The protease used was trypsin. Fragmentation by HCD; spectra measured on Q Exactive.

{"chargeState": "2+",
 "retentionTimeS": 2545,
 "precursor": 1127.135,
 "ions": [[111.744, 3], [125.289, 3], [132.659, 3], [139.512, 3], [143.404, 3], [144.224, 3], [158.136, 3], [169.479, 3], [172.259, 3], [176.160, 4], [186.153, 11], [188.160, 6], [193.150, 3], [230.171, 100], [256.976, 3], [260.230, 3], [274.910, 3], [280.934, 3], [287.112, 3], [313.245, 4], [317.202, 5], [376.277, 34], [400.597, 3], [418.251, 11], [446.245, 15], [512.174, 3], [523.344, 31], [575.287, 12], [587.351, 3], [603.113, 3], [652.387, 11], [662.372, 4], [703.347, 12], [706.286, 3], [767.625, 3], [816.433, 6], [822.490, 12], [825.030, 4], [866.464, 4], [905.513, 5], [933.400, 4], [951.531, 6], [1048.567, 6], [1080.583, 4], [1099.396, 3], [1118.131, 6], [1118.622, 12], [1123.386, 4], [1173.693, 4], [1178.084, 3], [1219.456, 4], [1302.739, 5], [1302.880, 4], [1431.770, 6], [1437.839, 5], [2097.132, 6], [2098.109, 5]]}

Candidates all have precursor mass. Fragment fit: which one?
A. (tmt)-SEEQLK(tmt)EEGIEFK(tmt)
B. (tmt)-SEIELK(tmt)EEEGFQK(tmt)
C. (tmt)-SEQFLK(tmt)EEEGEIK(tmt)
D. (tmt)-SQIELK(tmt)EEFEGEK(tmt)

Answer A: (tmt)-SEEQLK(tmt)EEGIEFK(tmt).

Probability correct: 99%
Identified fragments: 376.277 (y1) | 523.344 (y2) | 652.387 (y3) | 822.490 (y5) | 951.531 (y6) | 1080.583 (y7) | 1437.839 (y8) | 317.202 (b1) | 446.245 (b2) | 575.287 (b3) | 703.347 (b4) | 816.433 (b5) | 1173.693 (b6) | 587.351 (b6++) | 1302.739 (b7) | 1431.770 (b8) | 418.251 (a2) | 1118.131 (parent-H2O++) | 1118.622 (parent-NH3++) | 230.171 (tag ion)